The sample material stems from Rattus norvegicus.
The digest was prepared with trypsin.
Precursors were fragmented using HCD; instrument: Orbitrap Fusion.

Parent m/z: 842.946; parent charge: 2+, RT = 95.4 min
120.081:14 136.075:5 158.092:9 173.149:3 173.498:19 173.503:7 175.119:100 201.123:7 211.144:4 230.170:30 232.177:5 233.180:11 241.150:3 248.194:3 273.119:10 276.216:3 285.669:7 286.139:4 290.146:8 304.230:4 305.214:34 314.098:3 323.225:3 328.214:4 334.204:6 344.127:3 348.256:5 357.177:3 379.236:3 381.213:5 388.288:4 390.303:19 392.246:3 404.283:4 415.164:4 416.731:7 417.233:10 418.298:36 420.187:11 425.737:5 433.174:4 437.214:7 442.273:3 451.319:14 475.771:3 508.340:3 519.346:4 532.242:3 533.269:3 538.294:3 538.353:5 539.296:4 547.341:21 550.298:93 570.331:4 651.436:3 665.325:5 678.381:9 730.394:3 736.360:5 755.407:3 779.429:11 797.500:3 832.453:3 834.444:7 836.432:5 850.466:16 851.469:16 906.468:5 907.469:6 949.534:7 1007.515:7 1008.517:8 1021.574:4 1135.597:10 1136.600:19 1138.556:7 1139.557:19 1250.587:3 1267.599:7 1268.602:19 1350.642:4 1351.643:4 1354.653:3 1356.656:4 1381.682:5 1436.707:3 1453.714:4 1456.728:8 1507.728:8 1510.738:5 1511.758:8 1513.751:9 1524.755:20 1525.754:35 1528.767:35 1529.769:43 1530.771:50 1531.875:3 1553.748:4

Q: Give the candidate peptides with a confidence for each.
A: [TMTpro]-LEMTAVADIFDR
How sure: almost certain, 99%

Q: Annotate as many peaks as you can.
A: 175.119 y1, 290.146 y2, 437.214 y3, 550.298 y4, 665.325 y5, 736.360 y6, 906.468 y8, 1007.515 y9, 1138.556 y10, 1267.599 y11, 418.298 b1, 547.341 b2, 678.381 b3, 779.429 b4, 850.466 b5, 949.534 b6, 1135.597 b8, 158.092 y1-NH3, 273.119 y2-NH3, 420.187 y3-NH3, 533.269 y4-NH3, 832.453 b5-H2O, 390.303 a1, 519.346 a2, 286.139 internal-VAD, 357.177 internal-AVAD, 433.174 internal-EMTA, 120.081 Imm-F, 305.214 tag ion, 851.469 b5 isotope, 1008.517 y9 isotope

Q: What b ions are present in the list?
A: b1, b2, b3, b4, b5, b6 and b8.

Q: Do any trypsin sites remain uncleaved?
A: Zero.

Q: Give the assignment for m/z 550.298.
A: mz=550.298; ion=y4; description=the last 4 residues (IFDR), charge 1+

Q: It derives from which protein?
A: Microtubule-actin cross-linking factor 1 (Macf1, D3ZHV2), residues 5122 to 5133.